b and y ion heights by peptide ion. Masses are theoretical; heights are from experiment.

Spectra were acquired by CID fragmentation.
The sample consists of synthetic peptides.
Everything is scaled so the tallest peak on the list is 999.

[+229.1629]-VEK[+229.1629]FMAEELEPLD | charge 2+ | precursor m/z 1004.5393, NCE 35
(344.18,30) [y3]  (458.28,20) [b2]  (473.22,10) [y4]  (582.85,20) [b6(2+)]  (647.37,60) [b7(2+)]  (711.89,140) [b8(2+)]
(715.35,10) [y6]  (768.43,220) [b9(2+)]  (815.54,20) [b3]  (832.95,999) [b10(2+)]  (840.42,20) [y12(2+)]  (844.39,10) [y7]
(881.48,90) [b11(2+)]  (938.02,150) [b12(2+)]  (962.61,30) [b4]  (1093.65,20) [b5]  (1164.69,20) [b6]  (1293.73,20) [b7]
(1422.77,20) [b8]  (1535.85,30) [b9]  (1664.90,110) [b10]

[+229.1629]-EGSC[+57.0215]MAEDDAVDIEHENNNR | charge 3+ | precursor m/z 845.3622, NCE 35
(289.16,45) [y2]  (323.65,45) [y5(2+)]  (359.21,136) [b1]  (392.18,409) [y6(2+)]  (403.20,45) [y3]  (416.23,91) [b2]
(456.70,68) [y7(2+)]  (503.27,136) [b3]  (513.24,363) [y8(2+)]  (517.25,454) [y4]  (570.76,340) [y9(2+)]  (620.29,272) [y10(2+)]
(646.29,659) [y5]  (655.81,568) [y11(2+)]  (663.30,363) [b4]  (713.32,522) [y12(2+)]  (770.83,272) [y13(2+)]  (783.35,999) [y6]
(794.34,840) [b5]  (865.37,613) [b6]  (870.87,45) [y15(2+)]  (912.39,818) [y7]  (936.39,45) [y16(2+)]  (944.90,386) [b15(2+)]
(994.42,295) [b7]  (1009.42,295) [b16(2+)]  (1016.41,91) [y17(2+)]  (1025.48,272) [y8]  (1066.44,159) [b17(2+)]  (1088.44,136) [y19(2+)]
(1109.44,409) [b8]  (1123.46,250) [b18(2+)]  (1140.50,749) [y9]  (1180.48,159) [b19(2+)]  (1224.47,500) [b9]  (1239.57,204) [y10]
(1295.51,386) [b10]  (1310.61,91) [y11]  (1394.58,204) [b11]  (1425.64,45) [y12]  (1509.60,363) [b12]  (1540.66,23) [y13]
(1622.69,91) [b13]  (1751.73,159) [b14]

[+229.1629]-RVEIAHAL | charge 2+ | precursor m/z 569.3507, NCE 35
(340.20,80) [y3]  (364.24,20) [b4(2+)]  (376.72,20) [y7(2+)]  (386.27,40) [b1]  (399.76,60) [b5(2+)]  (411.24,30) [y4]
(468.28,999) [b6(2+)]  (485.34,20) [b2]  (503.80,859) [b7(2+)]  (524.32,40) [y5]  (614.38,100) [b3]  (727.47,90) [b4]
(752.43,20) [y7]  (798.50,240) [b5]  (935.56,40) [b6]

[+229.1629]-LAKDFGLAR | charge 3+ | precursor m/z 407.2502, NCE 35
(175.12,200) [y1]  (246.16,140) [y2]  (271.70,40) [b3(2+)]  (282.17,70) [y5(2+)]  (329.21,789) [b4(2+)]  (339.68,30) [y6(2+)]
(343.25,170) [b1]  (359.24,230) [y3]  (402.74,10) [b5(2+)]  (414.29,400) [b2]  (416.26,999) [y4]  (431.26,250) [b6(2+)]
(439.25,10) [y8(2+)]  (487.80,70) [b7(2+)]  (523.32,100) [b8(2+)]  (542.39,470) [b3]  (563.33,649) [y5]  (657.41,140) [b4]
(678.36,280) [y6]

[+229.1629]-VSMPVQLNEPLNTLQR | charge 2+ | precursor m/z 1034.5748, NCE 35
(329.24,130) [b1]  (416.27,330) [b2]  (517.31,80) [y4]  (547.31,450) [b3]  (631.35,50) [y5]  (644.36,70) [b4]
(743.43,180) [b5]  (744.44,70) [y6]  (761.42,50) [y13(2+)]  (826.94,30) [y14(2+)]  (841.49,879) [y7]  (870.46,30) [y15(2+)]
(871.49,250) [b6]  (970.53,130) [y8]  (984.57,180) [b7]  (1084.57,280) [y9]  (1098.62,170) [b8]  (1197.66,240) [y10]
(1227.66,509) [b9]  (1325.72,190) [y11]  (1424.79,50) [y12]  (1437.80,50) [b11]  (1521.84,999) [y13]  (1551.84,40) [b12]
(1652.89,130) [b13]  (1739.91,300) [y15]  (1765.97,10) [b14]  (1894.03,50) [b15]

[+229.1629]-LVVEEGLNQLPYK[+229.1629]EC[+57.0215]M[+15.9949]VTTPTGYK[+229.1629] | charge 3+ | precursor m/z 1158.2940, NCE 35
(343.25,148) [b1]  (376.28,185) [y1]  (442.32,185) [b2]  (541.39,148) [b3]  (596.36,148) [y3]  (670.43,185) [b4]
(794.46,814) [y5]  (799.48,370) [b5]  (856.50,148) [b6]  (895.51,259) [y6]  (945.00,74) [y12(2+)]  (969.58,148) [b7]
(971.57,333) [b13(2+)]  (996.56,296) [y7]  (1036.10,333) [b14(2+)]  (1075.06,925) [y14(2+)]  (1083.62,259) [b8]  (1095.62,185) [y8]
(1116.11,296) [b15(2+)]  (1131.60,999) [y15(2+)]  (1189.63,222) [b16(2+)]  (1195.63,185) [y16(2+)]  (1211.68,370) [b9]  (1239.16,148) [b17(2+)]
(1252.65,222) [y17(2+)]  (1289.69,148) [b18(2+)]  (1309.19,148) [y18(2+)]  (1324.77,481) [b10]  (1337.70,259) [y19(2+)]  (1340.21,259) [b19(2+)]
(1402.69,148) [y10]  (1421.82,74) [b11]  (1466.75,407) [y21(2+)]  (1516.28,185) [y22(2+)]  (1531.73,37) [y11]  (1549.30,111) [b23(2+)]
(1565.81,259) [y23(2+)]  (1584.88,74) [b12]

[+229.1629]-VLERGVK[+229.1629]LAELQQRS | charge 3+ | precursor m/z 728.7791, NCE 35
(329.24,210) [b1]  (442.32,158) [b2]  (518.27,210) [y4]  (571.37,421) [b3]  (620.91,316) [b7(2+)]  (631.35,947) [y5]
(651.39,158) [y9(2+)]  (677.45,684) [b8(2+)]  (700.92,473) [y10(2+)]  (712.97,579) [b9(2+)]  (760.39,158) [y6]  (777.49,999) [b10(2+)]
(807.49,789) [y12(2+)]  (831.43,263) [y7]  (834.03,210) [b11(2+)]  (872.01,158) [y13(2+)]  (883.56,210) [b6]  (898.06,579) [b12(2+)]
(928.55,737) [y14(2+)]  (944.52,210) [y8]  (962.09,684) [b13(2+)]  (1301.77,105) [y9]

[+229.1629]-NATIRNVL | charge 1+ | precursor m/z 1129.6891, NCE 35
(344.21,178) [b1]  (415.25,315) [b2]  (501.31,123) [y4]  (516.30,739) [b3]  (614.40,192) [y5]  (629.38,684) [b4]
(715.45,137) [y6]  (785.48,999) [b5]  (786.48,370) [y7]  (899.53,944) [b6]  (998.59,903) [b7]

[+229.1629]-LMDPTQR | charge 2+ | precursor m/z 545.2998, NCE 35
(175.12,10) [y1]  (343.25,20) [b1]  (474.29,20) [b2]  (501.28,999) [y4]  (589.32,969) [b3]  (747.35,10) [y6]
(787.42,10) [b5]  (915.48,20) [b6]

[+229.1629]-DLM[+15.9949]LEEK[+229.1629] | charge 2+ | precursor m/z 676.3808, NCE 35
(345.20,999) [b1]  (376.28,699) [y1]  (458.28,400) [b2]  (505.32,899) [y2]  (605.32,300) [b3]  (634.36,500) [y3]
(718.40,200) [b4]  (747.45,400) [y4]  (847.44,500) [b5]  (894.48,200) [y5]  (976.49,300) [b6]  (1007.56,500) [y6]

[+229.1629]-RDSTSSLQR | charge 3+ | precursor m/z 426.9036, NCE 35
(175.12,473) [y1]  (193.64,105) [b1(2+)]  (251.15,894) [b2(2+)]  (252.15,53) [y4(2+)]  (294.67,105) [b3(2+)]  (295.67,158) [y5(2+)]
(303.18,421) [y2]  (345.19,105) [b4(2+)]  (346.19,53) [y6(2+)]  (386.27,210) [b1]  (388.71,158) [b5(2+)]  (389.71,158) [y7(2+)]
(432.22,158) [b6(2+)]  (488.77,789) [b7(2+)]  (501.30,158) [b2]  (503.29,473) [y4]  (552.80,999) [b8(2+)]  (590.33,473) [y5]
(691.37,105) [y6]  (778.41,210) [y7]

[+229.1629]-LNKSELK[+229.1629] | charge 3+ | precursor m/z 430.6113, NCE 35
(188.64,90) [y1(2+)]  (245.18,50) [y2(2+)]  (293.20,30) [b3(2+)]  (309.70,30) [y3(2+)]  (336.72,250) [b4(2+)]  (343.25,120) [b1]
(353.22,100) [y4(2+)]  (376.28,999) [y1]  (401.24,270) [b5(2+)]  (417.27,90) [y5(2+)]  (457.30,320) [b2]  (474.29,170) [y6(2+)]
(489.36,939) [y2]  (585.39,509) [b3]  (618.40,300) [y3]  (672.42,40) [b4]  (705.43,170) [y4]

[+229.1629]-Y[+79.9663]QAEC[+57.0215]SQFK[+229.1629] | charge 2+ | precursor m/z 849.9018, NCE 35
(376.28,70) [y1]  (473.20,30) [b1]  (523.34,60) [y2]  (601.26,30) [b2]  (651.40,30) [y3]  (672.30,40) [b3]
(738.43,50) [y4]  (801.34,999) [b4]  (898.47,80) [y5]  (961.37,30) [b5]  (1027.51,40) [y6]  (1098.55,40) [y7]
(1176.46,30) [b7]  (1226.60,30) [y8]  (1323.53,50) [b8]